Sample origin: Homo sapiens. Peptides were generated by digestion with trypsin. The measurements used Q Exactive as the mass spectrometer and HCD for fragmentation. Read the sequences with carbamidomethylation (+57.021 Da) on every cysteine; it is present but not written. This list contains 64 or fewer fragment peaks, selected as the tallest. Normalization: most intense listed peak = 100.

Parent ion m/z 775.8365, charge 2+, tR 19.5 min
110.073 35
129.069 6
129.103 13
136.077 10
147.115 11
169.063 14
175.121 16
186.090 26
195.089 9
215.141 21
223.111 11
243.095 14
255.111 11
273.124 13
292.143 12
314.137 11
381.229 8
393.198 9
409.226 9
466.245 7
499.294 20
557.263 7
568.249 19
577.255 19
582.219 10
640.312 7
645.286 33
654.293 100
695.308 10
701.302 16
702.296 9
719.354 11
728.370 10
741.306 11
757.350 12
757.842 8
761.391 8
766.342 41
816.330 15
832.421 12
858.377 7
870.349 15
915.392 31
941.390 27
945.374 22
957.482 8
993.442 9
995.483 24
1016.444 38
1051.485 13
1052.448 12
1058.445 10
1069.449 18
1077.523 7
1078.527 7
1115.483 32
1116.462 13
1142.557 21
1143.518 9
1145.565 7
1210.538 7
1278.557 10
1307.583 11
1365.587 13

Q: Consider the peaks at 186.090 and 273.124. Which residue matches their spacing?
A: The spacing comes out at 87.034. That corresponds to serine (S), residue mass 87.032.

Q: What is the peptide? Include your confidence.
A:
1. GQSYGLEDGSCSYK 0.99

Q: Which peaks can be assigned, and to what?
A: y1-H2O (129.103), immonium Y (136.077), y1 (147.115), b2-NH3 (169.063), b2 (186.090), b3-H2O (255.111), b3 (273.124), y6 (701.302), y7 (816.330), y8 (945.374), y10 (1115.483), y11 (1278.557), y12 (1365.587)

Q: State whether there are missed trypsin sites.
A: Zero missed sites.

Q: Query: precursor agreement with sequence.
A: The expected m/z is 775.8250, making the error +14.8 ppm.

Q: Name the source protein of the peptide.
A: Heterogeneous nuclear ribonucleoprotein L (HNRNPL, P14866), residues 462 to 475.

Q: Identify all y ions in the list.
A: y1, y6, y7, y8, y10, y11 and y12.